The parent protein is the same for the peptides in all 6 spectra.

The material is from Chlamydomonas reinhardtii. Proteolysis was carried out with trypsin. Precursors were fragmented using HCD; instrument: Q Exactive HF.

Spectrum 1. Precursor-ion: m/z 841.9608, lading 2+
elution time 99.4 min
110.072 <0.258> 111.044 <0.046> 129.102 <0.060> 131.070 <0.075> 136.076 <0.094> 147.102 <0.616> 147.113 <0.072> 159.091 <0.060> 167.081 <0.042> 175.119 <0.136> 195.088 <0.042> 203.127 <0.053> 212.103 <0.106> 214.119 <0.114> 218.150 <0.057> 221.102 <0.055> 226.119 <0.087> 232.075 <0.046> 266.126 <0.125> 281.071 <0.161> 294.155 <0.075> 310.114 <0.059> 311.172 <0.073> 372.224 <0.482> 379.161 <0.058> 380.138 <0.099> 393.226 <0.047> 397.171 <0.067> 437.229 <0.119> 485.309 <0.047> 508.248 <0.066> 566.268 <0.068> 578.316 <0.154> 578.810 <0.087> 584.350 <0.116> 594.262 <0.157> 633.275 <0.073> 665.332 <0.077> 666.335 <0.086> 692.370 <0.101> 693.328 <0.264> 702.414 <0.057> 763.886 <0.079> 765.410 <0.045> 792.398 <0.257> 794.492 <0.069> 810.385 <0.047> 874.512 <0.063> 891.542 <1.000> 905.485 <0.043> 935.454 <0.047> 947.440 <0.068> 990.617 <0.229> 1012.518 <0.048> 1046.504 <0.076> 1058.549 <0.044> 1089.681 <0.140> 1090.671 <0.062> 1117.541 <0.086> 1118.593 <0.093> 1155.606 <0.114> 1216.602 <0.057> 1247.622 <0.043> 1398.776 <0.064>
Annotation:
147.113  y1 +K
218.150  y2 +A
372.224  y4 +PG
485.309  y5 +L
692.370  y13++
437.229  b3 +WLH
666.335  b5 +QT
129.102  y1-H2O
110.072  imm H
136.076  imm Y
159.091  imm W
Peptide call: WLHQTLGAQYLPGAK
Posterior probability: 0.90

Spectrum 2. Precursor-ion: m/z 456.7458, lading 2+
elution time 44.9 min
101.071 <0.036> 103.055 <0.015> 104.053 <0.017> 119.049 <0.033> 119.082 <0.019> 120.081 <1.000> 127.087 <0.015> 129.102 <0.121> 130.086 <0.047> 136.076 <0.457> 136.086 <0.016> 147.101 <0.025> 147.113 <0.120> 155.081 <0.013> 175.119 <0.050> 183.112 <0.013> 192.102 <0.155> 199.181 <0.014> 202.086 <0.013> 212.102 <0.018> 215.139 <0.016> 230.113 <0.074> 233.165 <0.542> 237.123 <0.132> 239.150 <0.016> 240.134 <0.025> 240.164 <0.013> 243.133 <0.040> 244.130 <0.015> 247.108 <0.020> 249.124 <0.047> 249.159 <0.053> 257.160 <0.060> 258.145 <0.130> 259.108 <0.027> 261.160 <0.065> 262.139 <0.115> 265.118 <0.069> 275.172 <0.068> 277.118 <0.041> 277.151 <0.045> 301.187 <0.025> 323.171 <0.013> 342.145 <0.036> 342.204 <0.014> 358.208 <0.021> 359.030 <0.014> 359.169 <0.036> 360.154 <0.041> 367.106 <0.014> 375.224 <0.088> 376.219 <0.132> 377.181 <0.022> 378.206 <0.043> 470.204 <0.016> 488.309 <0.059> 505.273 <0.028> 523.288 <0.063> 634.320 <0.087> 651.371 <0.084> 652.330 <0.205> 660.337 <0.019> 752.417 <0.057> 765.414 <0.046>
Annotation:
147.113  y1 +K
275.172  y2 +Q
376.219  y3 +T
523.288  y4 +F
652.330  y5 +E
765.414  y6 +I
261.160  b2 +FI
129.102  y1-H2O
130.086  y1-NH3
257.160  y2-H2O
258.145  y2-NH3
358.208  y3-H2O
505.273  y4-H2O
634.320  y5-H2O
233.165  a2
212.102  int. TQ-H2O
215.139  int. IE-CO
230.113  int. TQ
243.133  int. IE
249.124  int. FT
259.108  int. EF-H2O
277.118  int. EF
359.169  int. FTQ-H2O
377.181  int. FTQ
101.071  imm Q
120.081  imm F
Peptide call: FIEFTQK
Posterior probability: 0.99

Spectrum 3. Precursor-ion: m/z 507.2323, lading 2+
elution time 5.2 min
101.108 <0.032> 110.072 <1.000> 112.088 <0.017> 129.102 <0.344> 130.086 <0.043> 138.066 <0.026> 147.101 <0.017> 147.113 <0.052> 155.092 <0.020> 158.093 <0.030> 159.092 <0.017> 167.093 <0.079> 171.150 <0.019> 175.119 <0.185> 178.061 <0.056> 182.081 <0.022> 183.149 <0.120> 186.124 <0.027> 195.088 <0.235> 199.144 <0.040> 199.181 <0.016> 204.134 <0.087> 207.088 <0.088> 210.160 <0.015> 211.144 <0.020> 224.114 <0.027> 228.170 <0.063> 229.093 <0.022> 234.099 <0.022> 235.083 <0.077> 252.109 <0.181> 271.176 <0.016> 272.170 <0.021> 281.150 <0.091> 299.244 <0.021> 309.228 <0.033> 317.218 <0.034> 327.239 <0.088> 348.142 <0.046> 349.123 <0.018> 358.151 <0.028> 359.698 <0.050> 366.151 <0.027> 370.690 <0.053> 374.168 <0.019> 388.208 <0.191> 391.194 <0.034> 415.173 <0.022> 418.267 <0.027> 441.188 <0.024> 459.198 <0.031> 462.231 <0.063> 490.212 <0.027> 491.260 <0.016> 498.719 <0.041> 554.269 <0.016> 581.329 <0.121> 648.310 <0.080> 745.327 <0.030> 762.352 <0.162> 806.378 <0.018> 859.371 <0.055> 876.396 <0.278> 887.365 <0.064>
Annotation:
175.119  y1 +R
391.194  y3 +SE
462.231  y4 +A
648.310  y5 +W
762.352  y6 +N
876.396  y7 +N
252.109  b2 +HN
366.151  b3 +N
158.093  y1-NH3
374.168  y3-NH3
745.327  y6-NH3
859.371  y7-NH3
234.099  b2-H2O
235.083  b2-NH3
348.142  b3-H2O
349.123  b3-NH3
224.114  a2
498.719  precursor-NH3++
229.093  int. NN
415.173  int. NNW
459.198  int. NWAS
110.072  imm H
112.088  imm R-NH3
159.092  imm W
Peptide call: HNNWASER
Posterior probability: 0.99

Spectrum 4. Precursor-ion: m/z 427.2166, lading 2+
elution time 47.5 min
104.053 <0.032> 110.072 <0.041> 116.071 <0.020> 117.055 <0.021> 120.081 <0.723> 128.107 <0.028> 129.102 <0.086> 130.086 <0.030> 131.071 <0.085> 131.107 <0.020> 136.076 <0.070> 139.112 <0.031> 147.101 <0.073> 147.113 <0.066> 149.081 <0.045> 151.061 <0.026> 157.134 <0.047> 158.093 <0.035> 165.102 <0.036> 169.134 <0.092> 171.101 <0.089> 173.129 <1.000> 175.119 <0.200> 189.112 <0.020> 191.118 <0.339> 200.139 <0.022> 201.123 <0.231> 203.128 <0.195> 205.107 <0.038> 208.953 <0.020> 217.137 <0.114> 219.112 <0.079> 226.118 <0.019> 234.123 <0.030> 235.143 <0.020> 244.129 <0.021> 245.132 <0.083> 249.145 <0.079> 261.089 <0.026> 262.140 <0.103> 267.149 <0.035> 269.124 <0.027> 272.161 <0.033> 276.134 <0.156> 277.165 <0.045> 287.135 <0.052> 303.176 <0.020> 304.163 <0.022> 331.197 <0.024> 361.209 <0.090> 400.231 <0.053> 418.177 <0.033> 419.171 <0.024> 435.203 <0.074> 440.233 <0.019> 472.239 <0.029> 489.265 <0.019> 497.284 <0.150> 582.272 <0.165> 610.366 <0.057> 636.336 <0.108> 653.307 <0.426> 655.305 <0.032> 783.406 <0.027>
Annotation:
175.119  y1 +R
304.163  y2 +E
435.203  y3 +M
582.272  y4 +F
653.307  y5 +A
201.123  b2 +SL
272.161  b3 +A
158.093  y1-NH3
287.135  y2-NH3
418.177  y3-NH3
173.129  a2
191.118  int. AF-CO
219.112  int. AF
261.089  int. ME
104.053  imm M
120.081  imm F
Peptide call: SLAFMER
Posterior probability: 0.99

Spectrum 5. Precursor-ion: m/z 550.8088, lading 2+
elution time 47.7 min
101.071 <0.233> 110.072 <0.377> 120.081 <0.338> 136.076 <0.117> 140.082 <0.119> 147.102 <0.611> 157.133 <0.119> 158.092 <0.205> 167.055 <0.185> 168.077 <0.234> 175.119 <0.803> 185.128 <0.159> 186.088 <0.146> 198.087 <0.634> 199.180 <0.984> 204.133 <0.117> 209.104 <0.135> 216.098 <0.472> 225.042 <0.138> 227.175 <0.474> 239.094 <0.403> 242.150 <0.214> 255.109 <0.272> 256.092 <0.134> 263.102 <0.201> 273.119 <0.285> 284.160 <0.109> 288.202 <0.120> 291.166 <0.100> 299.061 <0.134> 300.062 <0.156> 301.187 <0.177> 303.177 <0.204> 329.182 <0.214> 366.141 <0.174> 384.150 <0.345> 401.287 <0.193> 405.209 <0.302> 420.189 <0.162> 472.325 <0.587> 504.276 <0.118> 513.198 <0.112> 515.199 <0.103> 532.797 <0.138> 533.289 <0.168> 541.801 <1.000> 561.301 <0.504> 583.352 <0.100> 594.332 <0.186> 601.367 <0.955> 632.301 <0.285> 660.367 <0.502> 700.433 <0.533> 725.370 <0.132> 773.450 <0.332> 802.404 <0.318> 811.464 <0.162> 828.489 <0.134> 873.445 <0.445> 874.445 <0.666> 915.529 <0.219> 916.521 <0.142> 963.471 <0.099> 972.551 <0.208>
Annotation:
175.119  y1 +R
288.202  y2 +I
401.287  y3 +L
472.325  y4 +A
601.367  y5 +E
301.187  y5++
700.433  y6 +V
828.489  y7 +Q
915.529  y8 +S
972.551  y9 +G
186.088  b2 +QG
273.119  b3 +S
583.352  y5-H2O
811.464  y7-NH3
168.077  b2-H2O
255.109  b3-H2O
256.092  b3-NH3
384.150  b4-NH3
101.071  a1
158.092  a2
541.801  precursor-H2O++
Peptide call: QGSQVEALIR
Posterior probability: 0.99
Another precursor seems to contribute: GSALLVGVGGSGK, 2+, precursor 551.32. Ions: y2 204.133, b3 216.098, y3 291.166, b4 329.182, y5 405.209, y6 504.276, y7 561.301, y8 660.367, y9 773.450

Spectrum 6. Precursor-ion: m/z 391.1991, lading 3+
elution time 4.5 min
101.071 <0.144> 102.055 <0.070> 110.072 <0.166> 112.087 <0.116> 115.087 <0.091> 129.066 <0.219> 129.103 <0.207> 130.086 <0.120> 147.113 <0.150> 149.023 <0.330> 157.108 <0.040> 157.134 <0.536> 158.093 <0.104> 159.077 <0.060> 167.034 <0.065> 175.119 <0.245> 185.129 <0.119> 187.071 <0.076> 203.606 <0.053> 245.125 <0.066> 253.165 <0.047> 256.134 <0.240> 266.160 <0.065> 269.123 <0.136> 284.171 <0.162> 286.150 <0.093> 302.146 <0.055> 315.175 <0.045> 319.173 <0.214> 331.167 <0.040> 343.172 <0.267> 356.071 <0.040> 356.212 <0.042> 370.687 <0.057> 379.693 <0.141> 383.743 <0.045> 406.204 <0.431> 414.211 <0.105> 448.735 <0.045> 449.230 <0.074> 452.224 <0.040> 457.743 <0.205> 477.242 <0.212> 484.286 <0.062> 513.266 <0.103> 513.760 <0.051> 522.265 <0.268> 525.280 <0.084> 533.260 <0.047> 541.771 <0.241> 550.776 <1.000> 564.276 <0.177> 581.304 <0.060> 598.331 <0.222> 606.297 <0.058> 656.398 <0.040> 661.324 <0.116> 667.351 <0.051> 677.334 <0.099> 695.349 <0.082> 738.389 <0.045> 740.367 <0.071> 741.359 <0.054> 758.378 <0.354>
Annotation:
175.119  y1 +R
319.173  y3 +GS
406.204  y4 +S
203.606  y4++
477.242  y5 +A
564.276  y6 +S
661.324  y7 +P
331.167  y7++
758.378  y8 +P
379.693  y8++
457.743  y9++ +R
522.265  y10++ +E
550.776  y11++ +G
129.066  b2 +AG
414.211  b4 +ER
256.134  b5++ +P
695.349  b7 +PS
157.108  y1-H2O
158.093  y1-NH3
245.125  y2-NH3
302.146  y3-NH3
740.367  y8-H2O
741.359  y8-NH3
370.687  y8-H2O++
448.735  y9-H2O++
449.230  y9-NH3++
513.266  y10-H2O++
541.771  y11-H2O++
677.334  b7-H2O
101.071  a2
667.351  a7
159.077  int. SA
187.071  int. GE
286.150  int. ER
343.172  int. GER
102.055  imm E
112.087  imm R-NH3
Peptide call: AGERPPSASGSR
Posterior probability: 0.99

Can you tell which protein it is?
SAM domain-containing protein (CHLRE_01g004550v5, A0A2K3E531).

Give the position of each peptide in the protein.
AGERPPSASGSR (436-447), QGSQVEALIR (628-637), HNNWASER (868-875), SLAFMER (1023-1029), WLHQTLGAQYLPGAK (1048-1062), FIEFTQK (1226-1232).

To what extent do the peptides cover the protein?
The coverage comes to 59 of 1306 residues, or 5%.